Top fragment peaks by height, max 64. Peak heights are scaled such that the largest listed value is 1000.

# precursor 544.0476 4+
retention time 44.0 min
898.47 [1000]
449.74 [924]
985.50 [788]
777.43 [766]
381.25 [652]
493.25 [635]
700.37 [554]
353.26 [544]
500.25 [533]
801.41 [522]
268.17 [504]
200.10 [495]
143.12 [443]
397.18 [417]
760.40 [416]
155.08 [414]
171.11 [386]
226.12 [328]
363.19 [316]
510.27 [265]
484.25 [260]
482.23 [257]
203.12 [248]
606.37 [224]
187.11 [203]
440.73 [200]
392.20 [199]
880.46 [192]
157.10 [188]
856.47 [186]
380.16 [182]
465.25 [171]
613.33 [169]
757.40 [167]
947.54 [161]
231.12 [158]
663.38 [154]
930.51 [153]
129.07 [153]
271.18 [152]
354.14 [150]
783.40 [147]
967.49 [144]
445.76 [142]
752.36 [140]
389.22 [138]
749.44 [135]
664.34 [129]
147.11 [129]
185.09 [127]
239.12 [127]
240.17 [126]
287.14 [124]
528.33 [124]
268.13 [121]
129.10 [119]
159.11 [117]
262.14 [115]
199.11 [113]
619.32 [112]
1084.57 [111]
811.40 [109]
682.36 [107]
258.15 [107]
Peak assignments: 129.07 is internal-GA, 129.10 is y1-H2O, 143.12 is internal-GI-CO, 147.11 is y1, 155.08 is internal-PG, 157.10 is internal-SP-CO, 159.11 is internal-VS-CO, 171.11 is internal-GI, 185.09 is internal-SP, 187.11 is internal-VS, 199.11 is internal-PT, 200.10 is internal-GAA, 226.12 is internal-PQ, 239.12 is internal-HT, 240.17 is a3, 258.15 is internal-AVS, 262.14 is y2, 268.17 is b3, 353.26 is a4, 354.14 is internal-HTD, 363.19 is y3, 381.25 is b4, 392.20 is y7-H2O++, 397.18 is internal-PQGN, 440.73 is y8-H2O++, 449.74 is y8++, 482.23 is y4-H2O, 484.25 is y9-H2O++, 493.25 is y9++, 500.25 is y4, 510.27 is internal-PQGNL, 606.37 is b6, 613.33 is y5, 663.38 is b7, 682.36 is y6-H2O, 700.37 is y6, 749.44 is a8, 760.40 is b8-NH3, 777.43 is b8, 783.40 is y7-H2O, 801.41 is y7, 880.46 is y8-H2O, 898.47 is y8, 930.51 is b10-NH3, 947.54 is b10, 967.49 is y9-H2O, 985.50 is y9, 1084.57 is y10
Proposed peptide: LPGIPQGNLGAAVSPTSIHTDK, 0.85; alternatively PLGIPQGNLGAAVSPTSIHTDK, 0.15
These differ by one swap of neighbours.
Modifications: none | Molecular formula: C95H157N27O31 | Precursor error: +3.4 ppm | Share of listed intensity explained: 86% | Taxon: Homo sapiens | Order not shown by the fragments: L1-G3, P5-Q6, L9-G10

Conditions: The biological source of the sample is Homo sapiens. Protein digestion was performed with trypsin. Frag. method: HCD.